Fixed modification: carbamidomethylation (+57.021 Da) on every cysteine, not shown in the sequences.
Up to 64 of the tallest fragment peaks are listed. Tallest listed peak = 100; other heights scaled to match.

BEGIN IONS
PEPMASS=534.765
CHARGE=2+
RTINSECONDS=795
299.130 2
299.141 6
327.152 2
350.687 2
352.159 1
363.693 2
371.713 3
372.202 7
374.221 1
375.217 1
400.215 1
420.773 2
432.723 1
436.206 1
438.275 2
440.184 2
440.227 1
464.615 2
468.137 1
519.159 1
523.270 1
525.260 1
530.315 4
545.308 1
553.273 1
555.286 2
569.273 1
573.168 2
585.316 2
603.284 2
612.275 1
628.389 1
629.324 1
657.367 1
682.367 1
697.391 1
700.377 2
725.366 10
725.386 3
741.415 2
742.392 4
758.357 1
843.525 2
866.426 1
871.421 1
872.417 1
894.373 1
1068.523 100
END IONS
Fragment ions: 374.221: y3 +AQR, 530.315: y4 +R, 742.392: y6 +PD, 725.366: y6-NH3, 299.141: a2, 1068.523: prec
ID: YYPDRAQR
Chance of being right: 0.90
Share of listed intensity explained: 64%
Protein: TonB1 protein (tonB1, A0A0H3C912)
Species: Caulobacter vibrioides
Neutral mass: 1067.515 Da
Stretches of unproven order: P3-D4, A6-R8

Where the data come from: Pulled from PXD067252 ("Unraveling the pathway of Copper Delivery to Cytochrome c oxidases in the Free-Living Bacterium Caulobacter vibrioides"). Sample from Caulobacter vibrioides NA1000. Sample conditions: strain: NA1000; material: whole cells. Proteins were proteolysed with trypsin. Instrument: timsTOF Pro.